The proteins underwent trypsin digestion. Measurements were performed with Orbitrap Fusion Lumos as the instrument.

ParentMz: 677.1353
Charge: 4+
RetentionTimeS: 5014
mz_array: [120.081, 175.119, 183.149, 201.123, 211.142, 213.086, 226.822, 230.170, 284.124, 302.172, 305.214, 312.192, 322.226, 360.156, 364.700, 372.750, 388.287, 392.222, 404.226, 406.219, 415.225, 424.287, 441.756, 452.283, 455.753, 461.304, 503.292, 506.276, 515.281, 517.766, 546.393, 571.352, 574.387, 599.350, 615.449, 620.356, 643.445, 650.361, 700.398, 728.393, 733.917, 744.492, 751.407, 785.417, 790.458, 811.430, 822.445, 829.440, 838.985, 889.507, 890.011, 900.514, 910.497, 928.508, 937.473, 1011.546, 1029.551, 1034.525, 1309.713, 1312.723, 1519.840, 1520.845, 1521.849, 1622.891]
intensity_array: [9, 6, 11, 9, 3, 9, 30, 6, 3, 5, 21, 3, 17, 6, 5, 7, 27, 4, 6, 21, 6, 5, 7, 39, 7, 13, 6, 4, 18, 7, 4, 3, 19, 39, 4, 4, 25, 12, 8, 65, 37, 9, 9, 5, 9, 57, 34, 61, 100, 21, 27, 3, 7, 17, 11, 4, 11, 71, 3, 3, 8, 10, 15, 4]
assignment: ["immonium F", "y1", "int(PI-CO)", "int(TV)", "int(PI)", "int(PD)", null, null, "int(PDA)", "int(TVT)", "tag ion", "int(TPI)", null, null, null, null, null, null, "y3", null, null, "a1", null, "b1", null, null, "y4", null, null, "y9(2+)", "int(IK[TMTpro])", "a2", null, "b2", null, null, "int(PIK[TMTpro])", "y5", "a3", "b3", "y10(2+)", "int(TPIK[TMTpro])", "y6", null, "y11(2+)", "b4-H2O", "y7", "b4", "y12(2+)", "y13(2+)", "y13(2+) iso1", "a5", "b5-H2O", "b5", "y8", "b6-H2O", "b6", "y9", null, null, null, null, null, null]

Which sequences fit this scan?
[TMTpro]-FFETVTPIK[TMTpro]PDATFVTQR (confidence 99%)

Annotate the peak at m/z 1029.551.
m/z 1029.551 corresponds to b6, i.e. the first 6 residues (FFETVT), charge 1+.